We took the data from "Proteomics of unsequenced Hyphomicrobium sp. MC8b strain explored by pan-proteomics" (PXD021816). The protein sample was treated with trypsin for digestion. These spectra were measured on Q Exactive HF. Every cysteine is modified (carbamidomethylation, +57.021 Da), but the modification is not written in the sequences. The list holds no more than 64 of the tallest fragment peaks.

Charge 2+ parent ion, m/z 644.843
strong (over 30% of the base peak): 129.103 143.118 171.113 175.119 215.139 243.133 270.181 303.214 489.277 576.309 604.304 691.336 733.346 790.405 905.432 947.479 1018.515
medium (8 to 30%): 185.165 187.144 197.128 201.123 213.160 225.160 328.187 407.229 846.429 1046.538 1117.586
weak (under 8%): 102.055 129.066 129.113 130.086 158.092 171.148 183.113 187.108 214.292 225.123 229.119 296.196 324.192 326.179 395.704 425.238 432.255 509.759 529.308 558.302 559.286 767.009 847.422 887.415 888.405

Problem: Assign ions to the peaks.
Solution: 175.119 = y1+; 303.214 = y2+; 432.255 = y3+; 489.277 = y4+; 604.304 = y5+; 733.346 = y6+; 846.429 = y7+; 947.479 = y8+; 1046.538 = y9+; 243.133 = b2+; 158.092 = y1-NH3+; 225.123 = b2-H2O+; 324.192 = b3-H2O+; 425.238 = b4-H2O+; 102.055 = a1+; 215.139 = a2+; 129.113 = imm. R

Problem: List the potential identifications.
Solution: EIVTLEN(deam)GEKR, probability 99%

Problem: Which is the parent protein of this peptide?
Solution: 3-isopropylmalate dehydrogenase (leuB, N0B7P7, Hyphomicrobium denitrificans), residues 149 to 159.

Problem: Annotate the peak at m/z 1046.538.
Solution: m/z 1046.538 is labelled y9+, which refers to the last 9 residues (VTLENGEKR), charge 1+.